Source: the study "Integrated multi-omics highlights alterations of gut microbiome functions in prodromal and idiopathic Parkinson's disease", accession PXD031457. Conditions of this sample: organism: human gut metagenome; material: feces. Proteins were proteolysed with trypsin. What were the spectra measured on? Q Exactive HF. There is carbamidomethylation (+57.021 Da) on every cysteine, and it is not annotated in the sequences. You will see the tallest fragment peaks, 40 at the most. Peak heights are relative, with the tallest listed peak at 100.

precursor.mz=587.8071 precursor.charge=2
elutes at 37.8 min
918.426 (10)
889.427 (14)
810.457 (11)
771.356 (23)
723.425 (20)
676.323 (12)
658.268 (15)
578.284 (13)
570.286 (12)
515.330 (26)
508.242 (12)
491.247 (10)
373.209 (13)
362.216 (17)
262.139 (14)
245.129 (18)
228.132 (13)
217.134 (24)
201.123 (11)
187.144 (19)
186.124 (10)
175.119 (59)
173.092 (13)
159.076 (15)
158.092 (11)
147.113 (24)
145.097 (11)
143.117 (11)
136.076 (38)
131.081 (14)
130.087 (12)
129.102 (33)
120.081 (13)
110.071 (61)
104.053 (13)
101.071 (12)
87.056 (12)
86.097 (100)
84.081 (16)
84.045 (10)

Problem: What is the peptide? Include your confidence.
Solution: ATINVNASAADK
Reliability: very strong

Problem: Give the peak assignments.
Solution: 147.113 (y1), 262.139 (y2), 491.247 (y5), 676.323 (y7), 889.427 (y9), 173.092 (b2), 129.102 (y1-H2O), 130.087 (y1-NH3), 145.097 (a2), 84.081 (Imm-K-NH3), 86.097 (Imm-L/I), 87.056 (Imm-N)

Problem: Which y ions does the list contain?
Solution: y1, y2, y5, y7 and y9.

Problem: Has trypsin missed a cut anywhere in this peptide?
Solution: None.

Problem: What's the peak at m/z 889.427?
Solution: Ion: y9. m/z: 889.427. Corresponds to the last 9 residues (NVNASAADK), charge 1+.

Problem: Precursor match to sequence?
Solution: With a calculated m/z of 587.8068, the error comes to +0.6 ppm.